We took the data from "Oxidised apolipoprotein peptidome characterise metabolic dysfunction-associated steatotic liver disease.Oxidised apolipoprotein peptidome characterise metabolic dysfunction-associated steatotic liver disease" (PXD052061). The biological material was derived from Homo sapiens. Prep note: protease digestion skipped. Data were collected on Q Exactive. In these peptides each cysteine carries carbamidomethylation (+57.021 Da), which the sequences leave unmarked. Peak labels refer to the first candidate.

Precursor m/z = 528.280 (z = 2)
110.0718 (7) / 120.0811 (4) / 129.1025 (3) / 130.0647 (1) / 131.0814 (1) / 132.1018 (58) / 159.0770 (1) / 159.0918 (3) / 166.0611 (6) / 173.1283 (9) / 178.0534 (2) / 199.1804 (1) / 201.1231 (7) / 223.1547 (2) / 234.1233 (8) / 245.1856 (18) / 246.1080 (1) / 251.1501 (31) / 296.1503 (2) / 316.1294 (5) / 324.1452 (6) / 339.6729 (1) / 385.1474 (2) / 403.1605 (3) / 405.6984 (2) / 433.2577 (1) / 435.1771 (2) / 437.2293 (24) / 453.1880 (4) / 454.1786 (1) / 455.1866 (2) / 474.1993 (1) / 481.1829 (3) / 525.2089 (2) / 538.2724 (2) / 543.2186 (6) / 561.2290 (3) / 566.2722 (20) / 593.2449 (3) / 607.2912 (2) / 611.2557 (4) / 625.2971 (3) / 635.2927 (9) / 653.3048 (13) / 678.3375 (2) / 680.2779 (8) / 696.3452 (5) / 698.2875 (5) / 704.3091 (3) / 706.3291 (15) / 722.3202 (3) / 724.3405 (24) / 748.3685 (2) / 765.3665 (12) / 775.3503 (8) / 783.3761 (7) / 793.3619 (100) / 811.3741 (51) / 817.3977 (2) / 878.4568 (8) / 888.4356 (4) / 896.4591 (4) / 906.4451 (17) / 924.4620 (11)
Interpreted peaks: 110.0718 -> Imm-H; 131.0814 -> internal SA-CO; 132.1018 -> y1+; 159.0770 -> internal SA; 159.0918 -> Imm-W; 173.1283 -> internal SL-CO; 201.1231 -> internal SL; 223.1547 -> a2+; 245.1856 -> y2+; 246.1080 -> internal SAS; 251.1501 -> b2+; 296.1503 -> internal HW-CO; 316.1294 -> internal WE; 324.1452 -> internal HW; 385.1474 -> internal WES-H2O; 403.1605 -> internal WES; 435.1771 -> internal HWE-H2O; 437.2293 -> b3+; 453.1880 -> internal HWE; 474.1993 -> internal WESA; 566.2722 -> b4+; 635.2927 -> b5-H2O+; 653.3048 -> b5+; 696.3452 -> a6+; 706.3291 -> b6-H2O+; 724.3405 -> b6+; 783.3761 -> a7+; 793.3619 -> b7-H2O+; 811.3741 -> b7+; 896.4591 -> a8+; 906.4451 -> b8-H2O+; 924.4620 -> b8+
Candidate: IHWESASLL
Confidence: 95%
Alternative assignments: -
Modifications: none
Elemental formula: C49H74N12O14
Calculated mass: 1054.5447 Da
Organism: Homo sapiens
Measured neutral mass: 1054.545 Da
Residues the ladder does not order: I1-H2